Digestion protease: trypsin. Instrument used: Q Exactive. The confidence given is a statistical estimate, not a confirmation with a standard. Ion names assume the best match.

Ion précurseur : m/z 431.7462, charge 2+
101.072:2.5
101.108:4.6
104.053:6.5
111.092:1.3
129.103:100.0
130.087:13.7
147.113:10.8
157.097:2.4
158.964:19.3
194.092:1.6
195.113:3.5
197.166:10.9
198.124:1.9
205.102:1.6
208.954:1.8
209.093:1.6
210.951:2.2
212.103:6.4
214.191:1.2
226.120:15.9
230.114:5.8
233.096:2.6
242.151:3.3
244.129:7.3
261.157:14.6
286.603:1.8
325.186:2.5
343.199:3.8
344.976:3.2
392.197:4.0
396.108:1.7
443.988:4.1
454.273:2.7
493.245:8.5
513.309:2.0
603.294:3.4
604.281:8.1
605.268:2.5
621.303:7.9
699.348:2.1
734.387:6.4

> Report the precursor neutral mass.
861.478 Da, from (m/z − 1.00728) × 2.

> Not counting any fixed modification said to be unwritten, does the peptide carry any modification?
No, none.

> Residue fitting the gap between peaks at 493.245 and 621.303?
The separation is 128.058, consistent with glutamine (Q) at residue mass 128.059.

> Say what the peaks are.
- 147.113: y1 +K
- 261.157: y2 +N
- 392.197: y3 +M
- 493.245: y4 +T
- 621.303: y5 +Q
- 734.387: y6 +I
- 129.103: y1-18
- 130.087: y1-17
- 244.129: y2-17
- 603.294: y5-18
- 604.281: y5-17
- 699.348: b6-17
- 101.108: a1
- 214.191: a2
- 325.186: int. IQT-18
- 343.199: int. IQT
- 101.072: immonium Q
- 104.053: immonium M

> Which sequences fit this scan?
KIQTMNK (0.99)

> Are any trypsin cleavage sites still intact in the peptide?
The chain stayed uncut after K1, which makes 1.

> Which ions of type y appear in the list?
y1, y2, y3, y4, y5 and y6.

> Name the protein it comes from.
Glutamate--tRNA ligase (gltX, A0A0B7GWK5, Treponema phagedenis), residues 118 to 124 (shared; other genes: 2).

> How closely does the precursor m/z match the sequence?
Theoretical m/z 431.7444; mass error +4.2 ppm.